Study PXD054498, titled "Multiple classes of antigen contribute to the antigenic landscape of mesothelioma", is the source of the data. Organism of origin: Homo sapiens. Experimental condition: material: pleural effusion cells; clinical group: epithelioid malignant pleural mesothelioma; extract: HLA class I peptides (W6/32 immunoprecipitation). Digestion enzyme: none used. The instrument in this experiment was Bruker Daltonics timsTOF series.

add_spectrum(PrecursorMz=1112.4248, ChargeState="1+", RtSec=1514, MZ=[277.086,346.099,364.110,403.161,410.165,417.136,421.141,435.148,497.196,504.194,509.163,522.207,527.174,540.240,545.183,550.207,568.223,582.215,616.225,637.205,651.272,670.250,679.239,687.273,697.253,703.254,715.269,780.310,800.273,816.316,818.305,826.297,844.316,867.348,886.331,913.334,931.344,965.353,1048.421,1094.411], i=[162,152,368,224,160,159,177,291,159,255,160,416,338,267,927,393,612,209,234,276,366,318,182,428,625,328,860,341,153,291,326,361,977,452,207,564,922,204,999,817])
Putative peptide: FFDSAM[Oxidation]ESY, 0.99
Theoretical neutral mass: 1111.4168 Da
Matched intensity: 85%
Cleavages seen: 8 of 8
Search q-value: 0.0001
Organism: Homo sapiens
Measured neutral mass: 1111.418 Da
Ion assignments:
277.086 M[Oxidation]E internal
346.099 M[Oxidation]ES-H2O internal
364.110 M[Oxidation]ES internal
410.165 b3
421.141 DSAM[Oxidation] internal
435.148 SAM[Oxidation]E internal
497.196 b4
527.174 y4-H2O
540.240 a5
545.183 y4
550.207 b5-H2O
568.223 b5
616.225 y5
651.272 b6-CH4SO
687.273 a6
697.253 b6-H2O
703.254 y6
715.269 b6
780.310 b7-CH4SO
800.273 y7-H2O
816.316 a7
818.305 y7
826.297 b7-H2O
844.316 b7
867.348 b8-CH4SO
913.334 b8-H2O
931.344 b8
965.353 y8
1048.421 precursor-CH4SO
1094.411 precursor-H2O